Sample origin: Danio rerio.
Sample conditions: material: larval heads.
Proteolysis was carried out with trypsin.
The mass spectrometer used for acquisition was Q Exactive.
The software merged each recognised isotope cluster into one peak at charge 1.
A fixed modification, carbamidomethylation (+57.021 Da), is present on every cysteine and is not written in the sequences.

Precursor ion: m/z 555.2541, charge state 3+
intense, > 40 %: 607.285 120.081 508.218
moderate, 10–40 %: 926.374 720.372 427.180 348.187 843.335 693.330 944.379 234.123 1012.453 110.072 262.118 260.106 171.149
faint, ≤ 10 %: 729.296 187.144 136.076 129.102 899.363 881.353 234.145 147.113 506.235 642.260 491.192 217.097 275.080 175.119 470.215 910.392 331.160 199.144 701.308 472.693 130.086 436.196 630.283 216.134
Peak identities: {"imm. H": 110.07, "imm. F": 120.08, "y1-H2O": 129.10, "y1-NH3": 130.09, "y1": 147.11, "y2-H2O": 216.13, "a2": 234.12, "y2": 234.15, "int(VC)": 260.11, "b2": 262.12, "int(CN)": 275.08, "y3-NH3": 331.16, "y3": 348.19, "b4": 470.22, "b9^2": 472.69, "y4-NH3": 491.19, "y4": 508.22, "y5": 607.29, "b6": 642.26, "y6": 720.37, "b7": 729.30, "b8": 843.34, "b9-H2O": 926.37, "b9": 944.38}
Top candidate: FNAHGDSNTIVCNSK (prob. 99%)
Elemental formula: C68H106N22O25S | Precursor error: -0.9 ppm | Backbone bonds with an ion: 11 of 14 | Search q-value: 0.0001 | Organism: Danio rerio